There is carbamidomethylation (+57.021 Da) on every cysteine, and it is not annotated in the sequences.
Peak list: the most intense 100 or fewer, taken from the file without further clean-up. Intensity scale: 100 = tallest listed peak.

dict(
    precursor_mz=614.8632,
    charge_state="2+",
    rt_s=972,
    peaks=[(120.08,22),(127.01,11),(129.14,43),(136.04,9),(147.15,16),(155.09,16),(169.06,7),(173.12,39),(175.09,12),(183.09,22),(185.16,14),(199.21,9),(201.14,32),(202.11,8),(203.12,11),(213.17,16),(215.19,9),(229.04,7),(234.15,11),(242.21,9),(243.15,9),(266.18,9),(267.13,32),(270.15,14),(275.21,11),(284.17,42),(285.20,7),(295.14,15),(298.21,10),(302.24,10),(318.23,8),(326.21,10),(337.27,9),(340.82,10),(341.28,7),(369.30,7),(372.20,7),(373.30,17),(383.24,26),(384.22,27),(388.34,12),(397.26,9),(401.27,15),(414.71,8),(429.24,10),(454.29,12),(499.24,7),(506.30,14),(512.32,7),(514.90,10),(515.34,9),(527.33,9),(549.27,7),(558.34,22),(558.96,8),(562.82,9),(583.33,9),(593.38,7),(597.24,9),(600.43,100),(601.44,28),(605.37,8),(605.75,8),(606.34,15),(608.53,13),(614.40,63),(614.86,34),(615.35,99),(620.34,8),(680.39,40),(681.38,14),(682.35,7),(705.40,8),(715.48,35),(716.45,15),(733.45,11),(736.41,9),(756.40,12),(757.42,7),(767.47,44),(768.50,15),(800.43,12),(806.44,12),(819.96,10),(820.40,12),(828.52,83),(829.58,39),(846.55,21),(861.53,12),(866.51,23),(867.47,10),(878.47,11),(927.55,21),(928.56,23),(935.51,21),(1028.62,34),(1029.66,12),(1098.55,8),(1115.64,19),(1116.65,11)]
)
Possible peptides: {"LSTVIDPDLKK": 0.99}
Chemical formula: C55H97N13O18
Calculated monoisotopic mass: 1227.7075 Da
Precursor mass error: +3.6 ppm
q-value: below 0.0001
Protein match: Iron-sulfur cluster carrier protein (Nmar_1234, A9A1F1)
Location: 11-21
Order not fixed by the main ion series: P7-D8
Peak assignments: y1 (147.15) | y2 (275.21) | y3 (388.34) | y5 (600.43) | y6 (715.48) | y7 (828.52) | y7^2 (414.71) | y8 (927.55) | y9 (1028.62) | y9^2 (514.90) | y10 (1115.64) | y10^2 (558.34) | b2 (201.14) | b3 (302.24) | b4 (401.27) | y1-H2O (129.14) | y5-NH3 (583.33) | y10-H2O^2 (549.27) | b2-H2O (183.09) | b3-H2O (284.17) | b4-H2O (383.24) | a2 (173.12) | a4 (373.30) | y5+i (601.44) | y6+i (716.45) | y7+i (829.58) | y9+i (1029.66) | y10+i (1116.65)

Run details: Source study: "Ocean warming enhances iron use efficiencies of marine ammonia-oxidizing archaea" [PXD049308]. Material from Nitrosopumilus maritimus SCM1 was analysed. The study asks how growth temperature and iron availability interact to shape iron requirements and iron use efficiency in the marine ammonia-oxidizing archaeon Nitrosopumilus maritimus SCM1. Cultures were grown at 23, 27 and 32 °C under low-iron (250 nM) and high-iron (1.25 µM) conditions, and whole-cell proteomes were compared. The sample: strain: SCM1; material: whole cells; medium: trace metal clean medium with 1 mM ammonia. Digestion was done with trypsin. Recorded on Orbitrap Fusion. Fragment tolerance: 0.5 m/z.